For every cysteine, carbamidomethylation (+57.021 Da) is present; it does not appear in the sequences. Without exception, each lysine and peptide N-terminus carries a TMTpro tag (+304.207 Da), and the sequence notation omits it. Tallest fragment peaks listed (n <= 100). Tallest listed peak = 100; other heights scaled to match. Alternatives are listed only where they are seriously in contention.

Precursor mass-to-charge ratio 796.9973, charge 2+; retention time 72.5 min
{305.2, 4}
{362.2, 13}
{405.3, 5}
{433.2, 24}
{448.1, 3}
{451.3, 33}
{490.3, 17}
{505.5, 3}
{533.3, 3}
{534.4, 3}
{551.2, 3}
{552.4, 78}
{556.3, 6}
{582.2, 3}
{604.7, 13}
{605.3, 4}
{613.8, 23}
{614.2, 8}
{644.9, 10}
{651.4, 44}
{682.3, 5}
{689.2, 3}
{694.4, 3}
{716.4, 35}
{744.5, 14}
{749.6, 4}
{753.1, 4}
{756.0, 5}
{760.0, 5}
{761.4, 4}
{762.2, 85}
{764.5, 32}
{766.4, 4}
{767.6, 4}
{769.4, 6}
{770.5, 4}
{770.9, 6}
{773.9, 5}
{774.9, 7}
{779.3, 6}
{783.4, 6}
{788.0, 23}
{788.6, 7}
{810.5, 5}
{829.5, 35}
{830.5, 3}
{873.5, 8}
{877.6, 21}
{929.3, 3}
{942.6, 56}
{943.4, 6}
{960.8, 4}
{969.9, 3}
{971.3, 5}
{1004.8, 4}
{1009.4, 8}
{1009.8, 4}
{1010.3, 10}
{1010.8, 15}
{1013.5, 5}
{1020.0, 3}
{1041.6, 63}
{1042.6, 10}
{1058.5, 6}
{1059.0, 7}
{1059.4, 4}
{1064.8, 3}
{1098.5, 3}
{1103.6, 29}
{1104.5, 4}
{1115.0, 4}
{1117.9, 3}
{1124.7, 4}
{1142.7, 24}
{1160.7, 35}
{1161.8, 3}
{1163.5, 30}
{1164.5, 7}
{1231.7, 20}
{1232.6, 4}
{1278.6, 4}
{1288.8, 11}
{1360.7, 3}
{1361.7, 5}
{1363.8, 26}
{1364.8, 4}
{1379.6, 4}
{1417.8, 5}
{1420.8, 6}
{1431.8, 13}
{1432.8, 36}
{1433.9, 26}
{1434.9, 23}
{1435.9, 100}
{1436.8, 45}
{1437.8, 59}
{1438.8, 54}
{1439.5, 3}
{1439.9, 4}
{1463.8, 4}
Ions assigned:
451.3: y(1) +K
552.4: y(2) +T
651.4: y(3) +V
764.5: y(4) +L
877.6: y(5) +L
1103.6: y(7) +PE
1160.7: y(8) +G
1231.7: y(9) +A
362.2: b(1) +G
433.2: b(2) +A
490.3: b(3) +G
716.4: b(5) +PE
829.5: b(6) +L
942.6: b(7) +L
1041.6: b(8) +V
1142.7: b(9) +T
1124.7: b(9)-H2O
405.3: a(2)
788.0: p-H2O^2+
830.5: b(6) isotope
943.4: b(7) isotope
1042.6: b(8) isotope
1104.5: y(7) isotope
1161.8: y(8) isotope
1232.6: y(9) isotope
Proposed peptides: {"GAGPELLVTK": 0.99}
Formula: C60[13C]14H127N13[15N]4O20
Calculated mass: 1591.9794 Da
Error: +0.4 ppm
Share of listed intensity explained: 42%
Bonds covered: 8 of 9
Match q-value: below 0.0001
Organism: Streptomyces formicae
Observed mass: 1591.980 Da

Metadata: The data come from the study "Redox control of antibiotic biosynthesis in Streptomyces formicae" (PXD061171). Sample from Streptomyces formicae. Sample conditions: material: whole-cell biomass; medium: SFM agar; time: 5 days growth. Cleaved with trypsin. MS instrument: Orbitrap Eclipse | fragmentation: CID. Expect fragment mass errors of up to 0.5 m/z.